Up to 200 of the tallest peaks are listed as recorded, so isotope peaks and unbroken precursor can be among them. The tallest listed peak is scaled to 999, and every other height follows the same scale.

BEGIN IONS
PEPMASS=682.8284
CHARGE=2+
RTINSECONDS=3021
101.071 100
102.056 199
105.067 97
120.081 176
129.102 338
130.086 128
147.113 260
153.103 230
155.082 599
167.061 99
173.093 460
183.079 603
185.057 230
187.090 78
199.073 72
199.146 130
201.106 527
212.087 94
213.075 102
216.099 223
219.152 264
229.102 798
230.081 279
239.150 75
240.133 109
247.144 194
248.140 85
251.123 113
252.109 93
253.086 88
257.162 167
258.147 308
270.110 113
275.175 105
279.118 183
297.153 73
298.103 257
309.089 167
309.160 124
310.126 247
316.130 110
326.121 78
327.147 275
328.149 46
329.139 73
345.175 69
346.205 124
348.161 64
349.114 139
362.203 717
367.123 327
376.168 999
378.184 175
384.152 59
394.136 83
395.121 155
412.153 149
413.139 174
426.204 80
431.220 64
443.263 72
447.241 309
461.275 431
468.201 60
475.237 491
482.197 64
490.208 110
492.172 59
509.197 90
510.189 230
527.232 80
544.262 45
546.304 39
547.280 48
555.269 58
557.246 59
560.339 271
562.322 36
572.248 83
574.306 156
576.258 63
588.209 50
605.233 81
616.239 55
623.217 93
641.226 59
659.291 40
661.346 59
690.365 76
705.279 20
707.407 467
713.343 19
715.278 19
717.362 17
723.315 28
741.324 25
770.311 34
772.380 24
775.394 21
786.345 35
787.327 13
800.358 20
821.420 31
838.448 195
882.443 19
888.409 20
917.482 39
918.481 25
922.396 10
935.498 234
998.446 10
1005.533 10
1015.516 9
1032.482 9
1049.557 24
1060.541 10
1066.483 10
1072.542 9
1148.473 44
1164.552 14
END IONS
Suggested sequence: EADNPMFVVSQK (confidence 0.99)
Formula: C59H93N15O20S
Monoisotopic mass: 1363.6442 Da
Mass error: -1.4 ppm
Share of listed intensity explained: 46%
Cleavages seen: 9 of 11
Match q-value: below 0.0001
Protein match: 3-oxoacyl-(Acyl-carrier-protein) synthase (Cgl0836, Q8NS46)
Protein positions: 2796-2807
Measured neutral mass: 1363.642 Da
Order taken from the database: E1-D3
Fragment annotation:
- imm Q, 101.071
- a1, 102.056
- imm F, 120.081
- y1-H2O, 129.102
- y1-NH3, 130.086
- y1, 147.113
- a2, 173.093
- b2-H2O, 183.079
- y2-H2O, 257.162
- y2-NH3, 258.147
- y2, 275.175
- b3-H2O, 298.103
- y3-NH3, 345.175
- y3, 362.203
- PMF internal, 376.168
- MFV internal, 378.184
- b4-H2O, 412.153
- y4-H2O, 443.263
- y4, 461.275
- PMFV internal, 475.237
- b5-H2O, 509.197
- b5-NH3, 510.189
- y5, 560.339
- PMFVV internal, 574.306
- b6-NH3, 641.226
- y6, 707.407
- y7-NH3, 821.420
- y7, 838.448
- y8-H2O, 917.482
- y8-H2O iso1, 918.481
- y8, 935.498
- y9, 1049.557

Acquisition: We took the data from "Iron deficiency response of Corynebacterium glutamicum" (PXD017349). Taxonomy: Corynebacterium glutamicum ATCC 13032. Sample conditions: strain: ATCC 13032; genotype: wild type; material: cells; medium: glucose minimal medium; time: late exponential phase; treatment: regular iron; dose: 36 µM iron. Digestion was done with trypsin. Acquisition was done on TripleTOF 6600.